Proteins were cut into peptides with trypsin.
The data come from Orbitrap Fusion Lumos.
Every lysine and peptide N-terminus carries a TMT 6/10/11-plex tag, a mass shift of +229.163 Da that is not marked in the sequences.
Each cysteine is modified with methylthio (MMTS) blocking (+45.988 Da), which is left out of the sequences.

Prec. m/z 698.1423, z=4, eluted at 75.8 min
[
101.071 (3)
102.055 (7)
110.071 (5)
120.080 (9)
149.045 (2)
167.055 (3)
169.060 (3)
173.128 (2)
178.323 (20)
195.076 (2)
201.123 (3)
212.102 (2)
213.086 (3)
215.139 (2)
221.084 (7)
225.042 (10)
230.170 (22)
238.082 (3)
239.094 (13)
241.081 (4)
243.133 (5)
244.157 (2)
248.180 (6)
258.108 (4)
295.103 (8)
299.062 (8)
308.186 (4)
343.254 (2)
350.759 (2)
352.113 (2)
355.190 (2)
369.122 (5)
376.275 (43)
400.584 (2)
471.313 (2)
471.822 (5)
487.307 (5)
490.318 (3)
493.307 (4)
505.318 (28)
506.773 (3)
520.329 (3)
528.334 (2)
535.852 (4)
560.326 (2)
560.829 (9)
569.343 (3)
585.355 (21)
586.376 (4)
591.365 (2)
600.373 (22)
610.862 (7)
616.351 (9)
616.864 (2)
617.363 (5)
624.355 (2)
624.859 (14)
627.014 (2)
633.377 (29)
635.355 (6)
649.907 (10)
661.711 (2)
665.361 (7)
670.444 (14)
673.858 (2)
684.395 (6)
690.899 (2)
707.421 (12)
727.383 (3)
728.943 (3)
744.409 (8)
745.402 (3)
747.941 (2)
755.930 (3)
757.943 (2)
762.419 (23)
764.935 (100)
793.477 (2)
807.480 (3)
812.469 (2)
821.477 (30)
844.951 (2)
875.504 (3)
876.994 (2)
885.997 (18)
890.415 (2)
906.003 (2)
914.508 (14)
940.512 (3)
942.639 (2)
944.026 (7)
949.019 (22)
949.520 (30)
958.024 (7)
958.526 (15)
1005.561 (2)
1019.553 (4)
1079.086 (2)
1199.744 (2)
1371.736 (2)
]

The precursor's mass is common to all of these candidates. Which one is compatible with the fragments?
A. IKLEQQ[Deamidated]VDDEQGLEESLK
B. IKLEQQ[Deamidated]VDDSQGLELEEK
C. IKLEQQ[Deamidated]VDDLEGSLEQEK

Answer: C (IKLEQQ[Deamidated]VDDLEGSLEQEK). Matched b and y ions per candidate: 11 for A, 12 for B and 21 for C.

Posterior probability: 95%
Explained peaks: 764.935 [b(9)++], 376.275 [y(1)], 949.520 [b(13)-H2O++ isotope], 821.477 [b(10)++], 633.377 [y(3)], 505.318 [y(2)], 762.419 [y(4)], 230.170 [tag ion], 949.019 [b(13)-H2O++], 600.373 [b(6)++], 885.997 [b(11)++], 958.526 [b(13)++ isotope], 914.508 [b(12)++], 707.421 [b(8)++], 649.907 [b(7)++], 616.351 [y(3)-NH3], 744.409 [y(4)-H2O], 958.024 [b(13)++], 102.055 [E immonium], 243.133 [int(LE)], 471.822 [b(4)++], 487.307 [y(2)-H2O], 308.186 [y(3)-H2O++], 535.852 [b(5)++], 1019.553 [y(7)], 258.108 [int(EQ)], 875.504 [y(5)], 201.123 [int(SL)], 755.930 [b(9)-H2O++], 101.071 [Q immonium], 343.254 [b(1)], 244.157 [y(2)-H2O++], 1079.086 [b(15)++], 906.003 [b(12)-NH3++], 876.994 [b(11)-H2O++], 215.139 [int(LE-CO)], 1005.561 [b(14)-H2O++], 173.128 [int(SL-CO)], 591.365 [b(6)-H2O++], 1199.744 [b(6)], 350.759 [b(2)++], 812.469 [b(10)-H2O++], 942.639 [b(4)]